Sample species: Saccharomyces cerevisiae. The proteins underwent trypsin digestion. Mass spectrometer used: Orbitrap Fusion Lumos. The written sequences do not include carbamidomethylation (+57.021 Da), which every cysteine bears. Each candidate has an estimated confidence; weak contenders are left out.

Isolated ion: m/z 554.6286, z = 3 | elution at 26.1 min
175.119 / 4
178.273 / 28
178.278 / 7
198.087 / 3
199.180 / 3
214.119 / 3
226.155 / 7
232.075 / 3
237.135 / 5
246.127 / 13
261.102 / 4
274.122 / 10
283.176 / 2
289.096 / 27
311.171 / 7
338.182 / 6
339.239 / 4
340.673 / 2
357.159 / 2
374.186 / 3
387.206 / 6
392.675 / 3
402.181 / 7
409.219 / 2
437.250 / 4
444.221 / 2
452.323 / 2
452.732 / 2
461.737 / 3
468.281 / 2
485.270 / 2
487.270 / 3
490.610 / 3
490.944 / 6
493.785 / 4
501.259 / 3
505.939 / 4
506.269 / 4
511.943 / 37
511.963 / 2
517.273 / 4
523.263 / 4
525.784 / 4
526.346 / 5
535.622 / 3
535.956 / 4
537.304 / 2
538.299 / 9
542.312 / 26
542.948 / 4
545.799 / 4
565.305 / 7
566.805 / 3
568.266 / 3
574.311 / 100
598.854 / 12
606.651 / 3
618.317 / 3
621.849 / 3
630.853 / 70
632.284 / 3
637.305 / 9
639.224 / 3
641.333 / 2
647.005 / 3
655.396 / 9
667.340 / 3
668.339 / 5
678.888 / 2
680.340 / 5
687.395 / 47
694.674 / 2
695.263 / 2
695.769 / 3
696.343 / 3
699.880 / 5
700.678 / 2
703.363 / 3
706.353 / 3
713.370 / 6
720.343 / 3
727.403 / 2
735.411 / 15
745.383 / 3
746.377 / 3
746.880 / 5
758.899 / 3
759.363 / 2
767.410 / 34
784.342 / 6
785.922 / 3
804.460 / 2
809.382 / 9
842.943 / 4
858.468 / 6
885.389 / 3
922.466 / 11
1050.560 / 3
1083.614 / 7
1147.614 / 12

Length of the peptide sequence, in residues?
The peptide is 14 residues long.

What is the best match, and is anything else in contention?
* GACLLPKIETM[+15.9949]REK (confidence 99%)

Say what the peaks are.
y9++ = 574.311 | y10++ = 630.853 | y11++ = 687.395 | y12+++ = 511.943 | y12++ = 767.410 | b3+ = 289.096 | y9-CH4SO++ = 542.312 | y12-CH4SO++ = 735.411 | int CL-CO = 246.127 | y9+ = 1147.614 | y10-CH4SO++ = 598.854 | y7+ = 922.466 | int CL = 274.122 | y11-CH4SO++ = 655.396 | y6+ = 809.382 | y9-CH4SO+ = 1083.614 | y9-H2O++ = 565.305 | b4+ = 402.181 | int PK = 226.155 | int CLL = 387.206 | y7-CH4SO+ = 858.468 | y5+ = 680.340 | y8-CH4SO++ = 493.785 | int LPK = 339.239 | a3+ = 261.102 | y8++ = 525.784 | y13+++ iso1 = 535.956 | y8-NH3++ = 517.273 | int AC = 232.075 | y7++ = 461.737 | y12-NH3++ = 758.899 | y13+++ = 535.622 | y8+ = 1050.560 | y6-CH4SO+ = 745.383 | y10-H2O++ = 621.849 | a4+ = 374.186 | int LLPK = 452.323 | int PKIE = 468.281 | y11-NH3++ = 678.888 | y5++ = 340.673 | y7-H2O++ = 452.732